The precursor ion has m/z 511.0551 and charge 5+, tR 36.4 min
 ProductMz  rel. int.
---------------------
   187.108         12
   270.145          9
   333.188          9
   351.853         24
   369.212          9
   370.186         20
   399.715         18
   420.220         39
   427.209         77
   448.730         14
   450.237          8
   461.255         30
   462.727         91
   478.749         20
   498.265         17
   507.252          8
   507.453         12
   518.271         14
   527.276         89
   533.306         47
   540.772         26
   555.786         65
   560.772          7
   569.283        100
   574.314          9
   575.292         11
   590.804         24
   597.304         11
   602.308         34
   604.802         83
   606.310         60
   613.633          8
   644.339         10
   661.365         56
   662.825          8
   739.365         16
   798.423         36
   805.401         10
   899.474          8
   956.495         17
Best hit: RNISMHNAVGGAMTGPGTHQLSSAR picked at isotope +1 - 90%
Chemical formula: C103H172N38O34S2
Explained intensity: 88%
Source protein: Cyclic AMP-responsive element-binding protein 5 (CREB5, Q02930)
Location: 97-121
Species: Homo sapiens
Precursor neutral mass: 2550.239 Da (M+1 peak)
Residues whose order the peaks leave open: R1-M5, V9-G10, S23-R25
Fragment assignments: 333.19 -> y3, 351.85 -> y10^3+, 370.19 -> b6^2+, 399.72 -> y7^2+, 420.22 -> y4, 427.21 -> b7^2+, 450.24 -> y8^2+, 462.73 -> b8^2+, 478.75 -> y9^2+, 507.25 -> precursor-18^5+, 507.45 -> precursor-17^5+, 518.27 -> y10-18^2+, 527.28 -> y10^2+, 533.31 -> y5, 540.77 -> b10^2+, 555.79 -> y11^2+, 560.77 -> b11-17^2+, 569.28 -> b11^2+, 574.31 -> a5, 597.30 -> y12-18^2+, 602.31 -> b5, 604.80 -> b12^2+, 606.31 -> y12^2+, 644.34 -> y6-17, 661.37 -> y6, 662.83 -> y13-18^2+, 739.37 -> b6, 798.42 -> y7, 899.47 -> y8, 956.50 -> y9

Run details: Derived from Homo sapiens. Experimental condition: strain: U2OS; treatment: untreated; time: 0 h; extract: His10-SUMO-2 conjugate purification (denaturing). Cleaved with trypsin. Ions fragmented via HCD.